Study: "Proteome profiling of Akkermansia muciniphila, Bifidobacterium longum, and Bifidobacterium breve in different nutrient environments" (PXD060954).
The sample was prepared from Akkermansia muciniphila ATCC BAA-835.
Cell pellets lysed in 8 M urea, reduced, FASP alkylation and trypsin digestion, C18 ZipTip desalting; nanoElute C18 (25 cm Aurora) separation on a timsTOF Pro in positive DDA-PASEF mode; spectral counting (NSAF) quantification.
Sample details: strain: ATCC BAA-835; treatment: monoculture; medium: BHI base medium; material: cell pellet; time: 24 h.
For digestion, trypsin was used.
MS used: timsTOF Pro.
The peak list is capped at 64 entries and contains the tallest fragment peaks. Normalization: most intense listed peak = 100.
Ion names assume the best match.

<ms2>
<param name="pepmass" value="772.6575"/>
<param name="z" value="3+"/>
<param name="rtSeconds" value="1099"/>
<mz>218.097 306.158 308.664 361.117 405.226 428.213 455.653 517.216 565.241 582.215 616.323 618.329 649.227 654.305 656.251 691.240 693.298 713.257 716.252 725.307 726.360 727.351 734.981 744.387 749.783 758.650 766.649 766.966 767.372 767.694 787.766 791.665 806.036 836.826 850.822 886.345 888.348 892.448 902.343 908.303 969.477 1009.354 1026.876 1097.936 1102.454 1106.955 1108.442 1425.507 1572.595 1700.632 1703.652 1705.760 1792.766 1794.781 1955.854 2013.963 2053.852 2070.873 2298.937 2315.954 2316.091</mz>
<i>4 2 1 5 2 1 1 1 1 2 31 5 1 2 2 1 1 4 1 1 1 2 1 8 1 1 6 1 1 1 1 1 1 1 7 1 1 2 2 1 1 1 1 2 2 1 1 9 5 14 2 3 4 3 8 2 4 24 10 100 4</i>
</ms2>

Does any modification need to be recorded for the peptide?
Yes: carbamidomethylation on C6.

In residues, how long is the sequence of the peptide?
The peptide has 19 residues.

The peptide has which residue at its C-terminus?
R, arginine.

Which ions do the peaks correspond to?
- a2, 218.097
- y2, 306.158
- y5 2+, 308.664
- b3, 361.117
- y3, 405.226
- b10 2+, 582.215
- y5, 616.323
- y11 2+, 654.305
- b12 2+, 713.257
- y6-NH3, 727.351
- y6, 744.387
- p-H2O 3+, 766.649
- b14 2+, 850.822
- b7, 908.303
- b8, 1009.354
- b12, 1425.507
- b13, 1572.595
- b14, 1700.632
- y14, 1705.760
- y15, 1792.766
- y16, 1955.854
- y17-NH3, 2053.852
- y17, 2070.873
- p, 2315.954

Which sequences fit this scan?
NMDYSC[Carbamidomethyl]HTPGFDFQPNVMR (99%)